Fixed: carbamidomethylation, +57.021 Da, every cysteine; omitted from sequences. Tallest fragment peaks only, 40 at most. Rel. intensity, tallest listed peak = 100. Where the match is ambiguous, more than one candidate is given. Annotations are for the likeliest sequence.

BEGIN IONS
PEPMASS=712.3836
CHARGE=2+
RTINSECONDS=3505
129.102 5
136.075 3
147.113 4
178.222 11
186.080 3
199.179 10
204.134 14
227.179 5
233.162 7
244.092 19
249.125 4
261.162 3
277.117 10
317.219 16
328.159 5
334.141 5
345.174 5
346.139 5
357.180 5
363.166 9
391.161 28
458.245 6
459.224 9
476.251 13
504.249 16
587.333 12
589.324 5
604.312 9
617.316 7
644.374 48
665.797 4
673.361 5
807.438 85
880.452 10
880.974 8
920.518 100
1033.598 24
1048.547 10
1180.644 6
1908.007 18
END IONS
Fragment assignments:
147.113  y1
204.134  y2
317.219  y3
644.374  y7
807.438  y8
920.518  y9
1033.598  y10
244.092  b3
391.161  b4
504.249  b5
129.102  y1-H2O
363.166  a4
476.251  a5
249.125  internal-EF-CO
261.162  internal-FI
277.117  internal-EF
334.141  internal-GEF
136.075  Y immonium
Top hit: GGEFILYGGNVLGK
Probability: 99%
Mods: none | Elemental formula: C66H102N16O19 | Calculated mass: 1422.7507 Da | Share of listed intensity explained: 71% | Bonds covered: 8 of 13 | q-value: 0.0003 | From protein: LD43819p (Dmel\CG1416, Q9V9Q4) | Taxon: Drosophila melanogaster | Observed mass: 1422.753 Da | Stretches of unproven order: G1-E3, G8-V11

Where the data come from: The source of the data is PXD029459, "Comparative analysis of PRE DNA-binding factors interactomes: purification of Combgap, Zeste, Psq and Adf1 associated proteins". The sample was taken from Drosophila melanogaster. Experimental condition: strain: S2 cells; material: nuclear extract; extract: immunoprecipitation eluate. Proteins were proteolysed with trypsin. Instrument: Orbitrap Fusion Lumos.